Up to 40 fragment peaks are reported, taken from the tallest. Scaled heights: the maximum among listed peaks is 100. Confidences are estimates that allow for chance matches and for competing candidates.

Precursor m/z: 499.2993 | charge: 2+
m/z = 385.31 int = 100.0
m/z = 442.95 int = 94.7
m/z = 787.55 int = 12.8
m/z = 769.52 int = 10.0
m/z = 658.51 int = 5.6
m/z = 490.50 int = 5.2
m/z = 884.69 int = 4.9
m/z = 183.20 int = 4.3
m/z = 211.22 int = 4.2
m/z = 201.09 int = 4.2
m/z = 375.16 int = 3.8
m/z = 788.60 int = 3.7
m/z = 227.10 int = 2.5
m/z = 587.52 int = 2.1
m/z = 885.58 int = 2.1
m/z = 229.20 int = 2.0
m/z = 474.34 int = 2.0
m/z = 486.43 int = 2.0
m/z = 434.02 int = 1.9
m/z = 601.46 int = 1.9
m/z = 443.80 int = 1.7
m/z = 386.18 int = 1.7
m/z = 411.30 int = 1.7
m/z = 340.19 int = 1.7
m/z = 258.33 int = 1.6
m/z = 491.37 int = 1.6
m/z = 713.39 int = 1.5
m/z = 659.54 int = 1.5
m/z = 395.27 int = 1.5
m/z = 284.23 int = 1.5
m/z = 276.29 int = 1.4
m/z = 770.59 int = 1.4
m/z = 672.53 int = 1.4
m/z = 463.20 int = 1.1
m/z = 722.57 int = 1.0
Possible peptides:
1. LPEALVVEK (firm, 99%)
Modifications: none
Theoretical neutral mass: 996.5855 Da
Precursor error: -1.5 ppm
Cleavages seen: 5 of 8
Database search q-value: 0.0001
Protein: Ribosomal protein L11, putative (30M24.135, Q586R9)
Protein's organism: Trypanosoma brucei
Annotated peaks:
a2+	183.20
b2+	211.22
y3+	375.16
y7-H2O++	385.31
b4+	411.30
y8++	442.95
parent-H2O++	490.50
y5+	587.52
y6+	658.51
y6+ iso1	659.54
y7-H2O+	769.52
y7+	787.55
y7+ iso1	788.60
y8+	884.69
y8+ iso1	885.58

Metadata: Origin (species): Trypanosoma brucei brucei TREU927. Recorded for this sample: strain: TREU927; material: affinity-purified mitoribosomal small subunit assembly intermediate. For digestion, trypsin was used. The instrument was LTQ Orbitrap Elite. Fragment tolerance: 0.5 m/z.